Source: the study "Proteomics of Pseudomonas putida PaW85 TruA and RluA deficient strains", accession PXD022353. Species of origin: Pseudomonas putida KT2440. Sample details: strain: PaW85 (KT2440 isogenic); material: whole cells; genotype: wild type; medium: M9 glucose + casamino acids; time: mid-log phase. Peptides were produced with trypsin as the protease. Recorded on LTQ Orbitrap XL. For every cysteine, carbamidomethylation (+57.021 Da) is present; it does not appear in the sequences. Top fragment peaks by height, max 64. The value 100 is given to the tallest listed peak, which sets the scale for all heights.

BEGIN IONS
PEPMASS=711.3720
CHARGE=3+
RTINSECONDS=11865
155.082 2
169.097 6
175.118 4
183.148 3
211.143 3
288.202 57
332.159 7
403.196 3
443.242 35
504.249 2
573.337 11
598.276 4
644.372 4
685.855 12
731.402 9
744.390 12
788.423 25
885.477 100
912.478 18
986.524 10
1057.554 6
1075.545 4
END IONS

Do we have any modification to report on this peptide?
Negative.

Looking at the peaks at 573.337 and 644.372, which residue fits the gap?
Gap of 71.035 observed, consistent with residue mass 71.037 for alanine (A).

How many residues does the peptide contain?
Length: 21 residues.

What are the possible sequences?
LGSEFPLPAYATPGSAGLDLR
Confidence in the match: confident, 99%

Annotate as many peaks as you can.
155.082	internal PG
169.097	internal PA
175.118	y1+
183.148	internal PL-CO
211.143	internal PL
288.202	y2+
332.159	internal PAY
403.196	internal PAYA
443.242	y9++
573.337	y5+
644.372	y6+
685.855	y14-H2O++
731.402	y7+
744.390	b7+
788.423	y8+
885.477	y9+
912.478	b9+
986.524	y10+
1057.554	y11+
1075.545	b10+